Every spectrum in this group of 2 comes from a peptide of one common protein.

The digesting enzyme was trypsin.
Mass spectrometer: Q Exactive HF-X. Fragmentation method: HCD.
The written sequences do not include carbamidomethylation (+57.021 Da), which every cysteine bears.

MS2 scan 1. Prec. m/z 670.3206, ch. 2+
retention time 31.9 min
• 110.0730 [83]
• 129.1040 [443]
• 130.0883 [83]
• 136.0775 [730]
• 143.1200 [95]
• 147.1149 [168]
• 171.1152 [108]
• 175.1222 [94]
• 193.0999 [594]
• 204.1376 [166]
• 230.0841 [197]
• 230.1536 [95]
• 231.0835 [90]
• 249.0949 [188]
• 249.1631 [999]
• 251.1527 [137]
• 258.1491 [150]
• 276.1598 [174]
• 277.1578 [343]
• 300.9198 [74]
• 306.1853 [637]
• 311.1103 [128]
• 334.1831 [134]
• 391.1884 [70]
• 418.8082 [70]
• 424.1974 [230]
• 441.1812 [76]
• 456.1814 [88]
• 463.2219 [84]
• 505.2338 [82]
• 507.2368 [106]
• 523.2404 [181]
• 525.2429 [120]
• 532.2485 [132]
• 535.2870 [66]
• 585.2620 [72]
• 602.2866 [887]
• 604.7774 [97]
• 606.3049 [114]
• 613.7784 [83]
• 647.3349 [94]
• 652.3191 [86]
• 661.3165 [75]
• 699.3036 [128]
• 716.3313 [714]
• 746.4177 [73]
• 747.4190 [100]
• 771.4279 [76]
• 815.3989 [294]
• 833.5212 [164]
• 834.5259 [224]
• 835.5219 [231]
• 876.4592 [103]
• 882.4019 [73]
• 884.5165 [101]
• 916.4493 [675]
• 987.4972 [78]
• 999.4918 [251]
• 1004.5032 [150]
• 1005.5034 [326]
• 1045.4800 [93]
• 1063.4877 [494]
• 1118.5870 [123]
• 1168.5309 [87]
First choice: LYM[+15.9949]TVNPNDEK, 0.99
Peak labels:
y1-H2O	129.1040
y1-NH3	130.0883
imm. Y	136.0775
y1	147.1149
internal M[+15.9949]T-H2O	231.0835
internal M[+15.9949]T	249.0949
a2	249.1631
y2-H2O	258.1491
y2	276.1598
b2	277.1578
internal YM[+15.9949]	311.1103
y3	391.1884
b3	424.1974
internal NPND	441.1812
internal PNDE	456.1814
y4	505.2338
b4-H2O	507.2368
y9-H2O^2+	523.2404
b4	525.2429
y9^2+	532.2485
y5-NH3	585.2620
y5	602.2866
y10-H2O^2+	604.7774
b5-H2O	606.3049
y10^2+	613.7784
precursor-H2O^2+	661.3165
y6-NH3	699.3036
y6	716.3313
y7	815.3989
y8	916.4493
y9-CH4SO	999.4918
y9-H2O	1045.4800
y9	1063.4877

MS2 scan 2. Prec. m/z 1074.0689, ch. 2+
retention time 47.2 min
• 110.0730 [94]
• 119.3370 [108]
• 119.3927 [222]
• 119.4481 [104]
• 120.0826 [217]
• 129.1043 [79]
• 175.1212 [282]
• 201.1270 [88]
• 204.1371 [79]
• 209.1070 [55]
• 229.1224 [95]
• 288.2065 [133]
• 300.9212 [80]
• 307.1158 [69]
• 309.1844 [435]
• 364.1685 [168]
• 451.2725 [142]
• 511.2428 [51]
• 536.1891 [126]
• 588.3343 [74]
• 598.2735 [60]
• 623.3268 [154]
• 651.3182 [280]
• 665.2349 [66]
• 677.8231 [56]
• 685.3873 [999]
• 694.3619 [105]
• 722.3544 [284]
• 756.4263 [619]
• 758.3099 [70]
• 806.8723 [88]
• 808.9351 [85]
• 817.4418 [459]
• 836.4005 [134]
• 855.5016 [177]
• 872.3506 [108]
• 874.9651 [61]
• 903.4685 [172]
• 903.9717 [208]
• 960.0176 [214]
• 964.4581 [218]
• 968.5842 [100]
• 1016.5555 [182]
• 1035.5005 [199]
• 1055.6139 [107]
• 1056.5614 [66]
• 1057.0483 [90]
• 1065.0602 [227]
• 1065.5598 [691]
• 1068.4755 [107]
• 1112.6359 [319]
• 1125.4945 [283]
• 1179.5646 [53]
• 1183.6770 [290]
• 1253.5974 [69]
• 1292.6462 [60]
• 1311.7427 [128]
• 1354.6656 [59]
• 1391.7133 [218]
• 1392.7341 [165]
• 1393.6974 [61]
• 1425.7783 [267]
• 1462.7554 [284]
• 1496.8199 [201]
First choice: DILGDHANQAGSLVAPHYLR, 0.99
Peak labels:
imm. H	110.0730
y1	175.1212
a2	201.1270
internal HA	209.1070
b2	229.1224
y2	288.2065
y3	451.2725
y4	588.3343
a6	623.3268
b6	651.3182
y5	685.3873
a7	694.3619
b7	722.3544
y6	756.4263
y15-NH3^2+	808.9351
y15^2+	817.4418
b8	836.4005
y7	855.5016
y16^2+	874.9651
y17^2+	903.4685
y17^2+ isotope	903.9717
y18^2+	960.0176
b9	964.4581
y8	968.5842
y19^2+	1016.5555
b10	1035.5005
y9	1055.6139
precursor-H2O^2+	1065.0602
precursor-NH3^2+	1065.5598
y10	1112.6359
b12	1179.5646
y11	1183.6770
b13	1292.6462
y12	1311.7427
b14	1391.7133
y13	1425.7783
b15	1462.7554
y14	1496.8199

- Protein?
  Alanine--tRNA ligase (alaS, A0AAW9K365, Carnobacterium maltaromaticum).

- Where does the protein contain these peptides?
  LYMTVNPNDEK (125-135), DILGDHANQAGSLVAPHYLR (580-599).

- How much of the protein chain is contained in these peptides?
  They cover 31 of 881 residues (4%).